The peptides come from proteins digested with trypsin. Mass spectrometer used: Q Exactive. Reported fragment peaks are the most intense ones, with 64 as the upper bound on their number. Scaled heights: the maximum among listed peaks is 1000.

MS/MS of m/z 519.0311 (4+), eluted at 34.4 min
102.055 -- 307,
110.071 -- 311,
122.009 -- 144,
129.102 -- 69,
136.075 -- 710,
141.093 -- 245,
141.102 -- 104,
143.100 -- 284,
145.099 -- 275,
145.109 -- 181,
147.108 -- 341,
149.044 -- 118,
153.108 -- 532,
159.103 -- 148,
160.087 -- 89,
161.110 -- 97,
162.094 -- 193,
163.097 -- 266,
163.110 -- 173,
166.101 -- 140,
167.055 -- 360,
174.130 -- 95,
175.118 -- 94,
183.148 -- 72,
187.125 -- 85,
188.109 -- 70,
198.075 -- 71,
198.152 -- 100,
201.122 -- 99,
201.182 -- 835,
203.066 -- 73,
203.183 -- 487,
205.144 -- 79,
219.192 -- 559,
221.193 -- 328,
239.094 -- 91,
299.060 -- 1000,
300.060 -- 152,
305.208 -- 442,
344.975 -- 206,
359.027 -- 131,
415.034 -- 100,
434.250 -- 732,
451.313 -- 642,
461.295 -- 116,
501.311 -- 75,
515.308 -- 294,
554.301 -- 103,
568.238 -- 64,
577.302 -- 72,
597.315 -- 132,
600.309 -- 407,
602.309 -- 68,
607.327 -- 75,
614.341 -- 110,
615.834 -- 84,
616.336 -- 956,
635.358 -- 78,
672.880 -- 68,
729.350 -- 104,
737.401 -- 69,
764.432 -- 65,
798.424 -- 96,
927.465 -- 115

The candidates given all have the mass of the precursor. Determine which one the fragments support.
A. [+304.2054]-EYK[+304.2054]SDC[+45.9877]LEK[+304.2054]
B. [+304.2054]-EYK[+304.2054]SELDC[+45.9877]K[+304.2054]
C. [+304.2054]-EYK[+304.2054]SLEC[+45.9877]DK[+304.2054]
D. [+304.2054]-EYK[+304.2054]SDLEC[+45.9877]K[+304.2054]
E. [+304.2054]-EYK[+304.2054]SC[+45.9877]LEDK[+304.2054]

Choice D ([+304.2054]-EYK[+304.2054]SDLEC[+45.9877]K[+304.2054]).

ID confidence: secure, 99%
Identified fragments: [(451.313, "y1"), (600.309, "y2"), (729.350, "y3"), (434.250, "b1"), (597.315, "b2"), (515.308, "b3++"), (616.336, "b5++"), (672.880, "b6++"), (737.401, "b7++"), (607.327, "b5-H2O++"), (635.358, "internal K[+304.2054]SD"), (798.424, "internal YK[+304.2054]SD"), (102.055, "immonium E"), (136.075, "immonium Y"), (305.208, "intact tag")]